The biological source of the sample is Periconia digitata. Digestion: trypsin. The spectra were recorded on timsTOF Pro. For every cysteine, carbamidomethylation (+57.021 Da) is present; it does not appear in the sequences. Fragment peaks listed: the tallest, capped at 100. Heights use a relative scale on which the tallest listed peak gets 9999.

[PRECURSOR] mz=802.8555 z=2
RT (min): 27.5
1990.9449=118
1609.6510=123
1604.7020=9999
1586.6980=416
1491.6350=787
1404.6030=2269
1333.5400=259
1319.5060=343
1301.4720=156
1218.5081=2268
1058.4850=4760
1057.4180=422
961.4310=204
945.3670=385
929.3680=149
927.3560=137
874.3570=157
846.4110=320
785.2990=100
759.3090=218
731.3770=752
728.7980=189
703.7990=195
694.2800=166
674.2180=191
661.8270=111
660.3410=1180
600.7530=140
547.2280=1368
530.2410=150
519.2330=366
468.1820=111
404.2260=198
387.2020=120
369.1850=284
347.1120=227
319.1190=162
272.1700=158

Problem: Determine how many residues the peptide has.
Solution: Its length is 13 residues.

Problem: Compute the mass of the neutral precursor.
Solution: Evaluating 2 × (m/z − 1.00728) gives 1603.696 Da.

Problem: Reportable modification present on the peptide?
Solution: No modifications to list.

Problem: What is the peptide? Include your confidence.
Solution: ISWCPDDAPQYPR
How sure: 99%

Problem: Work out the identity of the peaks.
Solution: 272.1700 y2, 660.3410 y5, 731.3770 y6, 846.4110 y7, 961.4310 y8, 1058.4850 y9, 1218.5081 y10, 1404.6030 y11, 1491.6350 y12, 387.2020 b3, 547.2280 b4, 759.3090 b6, 945.3670 b8, 1333.5400 b11, 600.7530 y10-H2O^2+, 694.2800 y11-NH3^2+, 369.1850 b3-H2O, 927.3560 b8-H2O, 519.2330 a4, 1604.7020 precursor, 319.1190 int. WC-CO, 347.1120 int. WC

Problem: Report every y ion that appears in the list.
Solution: y2, y5, y6, y7, y8, y9, y10, y11 and y12.

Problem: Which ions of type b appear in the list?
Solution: b3, b4, b6, b8 and b11.

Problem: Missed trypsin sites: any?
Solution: Missed cleavages: none.

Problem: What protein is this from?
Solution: Cofilin (PDIGIT_LOCUS6735, A0A9W4UET0), residues 228 to 240.